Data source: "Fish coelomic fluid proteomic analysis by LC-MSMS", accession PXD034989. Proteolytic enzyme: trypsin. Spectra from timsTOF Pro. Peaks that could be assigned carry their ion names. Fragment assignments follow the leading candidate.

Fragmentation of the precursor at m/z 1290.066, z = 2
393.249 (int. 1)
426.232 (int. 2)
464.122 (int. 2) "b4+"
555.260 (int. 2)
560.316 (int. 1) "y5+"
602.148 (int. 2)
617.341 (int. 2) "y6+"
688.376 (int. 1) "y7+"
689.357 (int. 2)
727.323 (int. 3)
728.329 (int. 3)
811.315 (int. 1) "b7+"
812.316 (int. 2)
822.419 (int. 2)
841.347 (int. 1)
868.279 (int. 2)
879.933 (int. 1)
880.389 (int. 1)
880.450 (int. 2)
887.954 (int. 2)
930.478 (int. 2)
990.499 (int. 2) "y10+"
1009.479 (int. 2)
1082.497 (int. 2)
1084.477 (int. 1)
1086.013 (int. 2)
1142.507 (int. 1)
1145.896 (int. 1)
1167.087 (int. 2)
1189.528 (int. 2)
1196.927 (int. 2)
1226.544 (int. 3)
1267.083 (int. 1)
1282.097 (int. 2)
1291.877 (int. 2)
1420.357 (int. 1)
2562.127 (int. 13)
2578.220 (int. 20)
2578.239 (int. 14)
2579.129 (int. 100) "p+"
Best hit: DC(+57.02)MGVFTDAGLM(+15.99)FQSNTAGGTNIR
Est. probability: 90%
Chemical formula: C106H167N31O38S3; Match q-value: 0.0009